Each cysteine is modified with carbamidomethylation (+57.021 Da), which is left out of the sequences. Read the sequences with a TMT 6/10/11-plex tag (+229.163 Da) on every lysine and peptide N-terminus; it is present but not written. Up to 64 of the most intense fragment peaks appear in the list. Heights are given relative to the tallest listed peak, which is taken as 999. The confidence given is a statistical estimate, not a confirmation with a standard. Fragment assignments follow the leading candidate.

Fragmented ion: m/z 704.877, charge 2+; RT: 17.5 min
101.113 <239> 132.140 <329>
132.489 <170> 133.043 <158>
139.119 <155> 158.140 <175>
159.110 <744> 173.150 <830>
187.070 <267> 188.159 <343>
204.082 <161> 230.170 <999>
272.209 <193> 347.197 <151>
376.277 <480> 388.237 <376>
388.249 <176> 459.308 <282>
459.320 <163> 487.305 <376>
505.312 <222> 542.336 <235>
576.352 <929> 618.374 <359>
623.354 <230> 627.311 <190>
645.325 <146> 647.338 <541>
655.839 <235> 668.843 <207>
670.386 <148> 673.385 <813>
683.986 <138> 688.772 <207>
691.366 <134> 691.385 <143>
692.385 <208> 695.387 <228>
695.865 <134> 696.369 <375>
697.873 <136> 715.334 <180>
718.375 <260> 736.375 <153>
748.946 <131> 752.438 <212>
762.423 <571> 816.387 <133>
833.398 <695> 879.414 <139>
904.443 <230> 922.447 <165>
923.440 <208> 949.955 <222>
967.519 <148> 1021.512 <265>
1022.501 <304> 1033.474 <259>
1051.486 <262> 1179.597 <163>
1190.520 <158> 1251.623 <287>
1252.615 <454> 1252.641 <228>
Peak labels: 376.277 y1; 505.312 y2; 576.352 y3; 691.385 y4; 762.423 y5; 922.447 y6; 1021.512 y7; 388.237 b2; 487.305 b3; 647.338 b4; 718.375 b5; 833.398 b6; 904.443 b7; 1033.474 b8; 673.385 y4-H2O; 459.308 a3; 695.865 precursor-H2O(2+); 696.369 precursor-NH3(2+); 133.043 immonium C(cam); 230.170 whole tag
Matches:
* ASVCADAEK [very strong, 99%]
PTMs: only the fixed ones
Theoretical neutral mass: 1407.7434 Da
Explained intensity: 45%
Protein match: Prefoldin subunit 1 (HaLaN_09109, A0A699YSW0)
Measured neutral mass: 1407.739 Da

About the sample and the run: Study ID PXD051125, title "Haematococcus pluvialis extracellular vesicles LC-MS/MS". The study profiles the proteins of extracellular vesicles isolated from the culture medium of the microalga Haematococcus pluvialis at three growth stages (green vegetative motile, green nonmotile, red nonmotile cyst), grown under high light and sodium acetate stress. Two biological replicates per stage were TMT-labelled, pooled, and fractionated by HPLC before LC-MS/MS. The sample: organism: Haematococcus pluvialis; material: extracellular vesicles from culture medium; treatment: high light (350 µmol/m2/s) and sodium acetate (45 mM) stress; extract: exosome protein extraction kit, tryptic peptides; method: TMT labelling, HPLC fractionation, LC-MS/MS. The proteins were cleaved with trypsin.